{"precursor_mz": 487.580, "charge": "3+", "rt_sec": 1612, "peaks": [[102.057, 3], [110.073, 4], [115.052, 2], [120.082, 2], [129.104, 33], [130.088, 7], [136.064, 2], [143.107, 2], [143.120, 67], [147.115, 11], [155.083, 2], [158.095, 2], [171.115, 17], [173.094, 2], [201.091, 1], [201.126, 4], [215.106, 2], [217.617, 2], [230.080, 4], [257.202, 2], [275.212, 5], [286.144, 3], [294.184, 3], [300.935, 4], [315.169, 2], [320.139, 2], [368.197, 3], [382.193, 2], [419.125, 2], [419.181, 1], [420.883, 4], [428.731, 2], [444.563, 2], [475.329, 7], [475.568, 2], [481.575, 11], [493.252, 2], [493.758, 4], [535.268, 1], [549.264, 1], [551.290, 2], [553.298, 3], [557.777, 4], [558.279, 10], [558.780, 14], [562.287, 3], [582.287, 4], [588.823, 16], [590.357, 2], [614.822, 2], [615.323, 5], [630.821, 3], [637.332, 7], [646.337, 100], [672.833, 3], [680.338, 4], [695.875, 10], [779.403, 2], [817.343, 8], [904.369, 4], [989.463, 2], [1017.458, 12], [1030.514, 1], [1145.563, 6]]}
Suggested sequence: EAHSKEVEEQFK
Est. probability: 0.90
Also possible: none found
PTMs: none | Elemental formula: C63H97N17O23 | Explained intensity: 23% | Backbone bonds with an ion: 8 of 11 | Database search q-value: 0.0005 | Residues whose order the peaks leave open: S4-E6, E9-Q10
Interpreted peaks: {"102.057": "a1", "110.073": "imm. H", "120.082": "imm. F", "129.104": "y1-H2O", "130.088": "y1-NH3", "147.115": "y1", "173.094": "a2", "201.091": "b2", "294.184": "y2", "320.139": "b3-H2O", "382.193": "b7-H2O 2+", "420.883": "y10 3+", "444.563": "y11 3+", "481.575": "precursor-H2O 3+", "535.268": "b5-H2O", "551.290": "y4", "553.298": "y9-H2O 2+", "562.287": "y9 2+", "630.821": "y10 2+", "680.338": "y5", "779.403": "y6"}

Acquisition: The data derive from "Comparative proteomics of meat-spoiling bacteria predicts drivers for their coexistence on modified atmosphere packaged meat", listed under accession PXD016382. Sample details: material: bacterial cells; medium: meat simulation medium; time: exponential growth phase. The digest was prepared with trypsin. Peptides were fragmented with HCD and the spectra were recorded on Q Exactive HF-X.